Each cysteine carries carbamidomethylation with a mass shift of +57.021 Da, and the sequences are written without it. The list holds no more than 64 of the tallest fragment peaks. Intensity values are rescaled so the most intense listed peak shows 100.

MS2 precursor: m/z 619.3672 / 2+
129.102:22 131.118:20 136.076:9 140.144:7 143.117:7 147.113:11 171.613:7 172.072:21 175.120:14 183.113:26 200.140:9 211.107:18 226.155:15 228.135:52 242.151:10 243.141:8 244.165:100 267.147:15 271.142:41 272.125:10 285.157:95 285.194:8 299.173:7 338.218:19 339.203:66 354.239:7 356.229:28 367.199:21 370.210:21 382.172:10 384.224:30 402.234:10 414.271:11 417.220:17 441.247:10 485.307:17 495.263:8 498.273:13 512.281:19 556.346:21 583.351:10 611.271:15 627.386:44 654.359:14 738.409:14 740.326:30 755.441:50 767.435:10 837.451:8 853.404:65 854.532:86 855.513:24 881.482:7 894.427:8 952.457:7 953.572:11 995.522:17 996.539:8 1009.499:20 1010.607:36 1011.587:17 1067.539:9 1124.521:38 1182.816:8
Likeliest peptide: LNGVVQAAAGIPK
Assignment confidence: almost certain
Monoisotopic mass: 1236.7190 Da
Precursor mass error: +0.7 ppm
Intensity explained: 54%
Cleavages seen: 11 of 12
Source protein: ZP domain-containing protein (RvY_02061-1, A0A1D1UQH0)
Residues: 1080-1092
Residues the ladder does not order: L1-N2
Identified fragments: y2 at 244.165 | b3 at 285.157 | internal AGIP at 339.203 | b2 at 228.135 | y8 at 755.441 | y7 at 627.386 | internal NGV at 271.142 | y11 at 1010.607 | b4 at 384.224 | a4 at 356.229 | y1-H2O at 129.102 | y6 at 556.346 | b4-NH3 at 367.199 | internal NGVV at 370.210 | b2-NH3 at 211.107 | y5 at 485.307 | b3-H2O at 267.147 | y2-H2O at 226.155 | y8-NH3 at 738.409 | y1 at 147.113 | y10 at 953.572 | y4 at 414.271 | internal AGI at 242.151 | a2 at 200.140 | b10 at 881.482 | internal VQA at 299.173

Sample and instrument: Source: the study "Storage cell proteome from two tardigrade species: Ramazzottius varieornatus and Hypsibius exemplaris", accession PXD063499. Species in the dataset: Ramazzottius varieornatus and Hypsibius exemplaris. Storage cells from 100 starved adults per replicate isolated in HBSS, filtered (35 µm), processed with iST kit (lysis, trypsin digestion); nanoLC C18 120 min gradient, Orbitrap Exploris 480 with FAIMS (CV -45/-60), DDA HCD. Experimental condition: material: storage cells; treatment: starved 48 h. The digest was prepared with trypsin. Spectra were acquired by HCD fragmentation; the instrument was Orbitrap Exploris 480.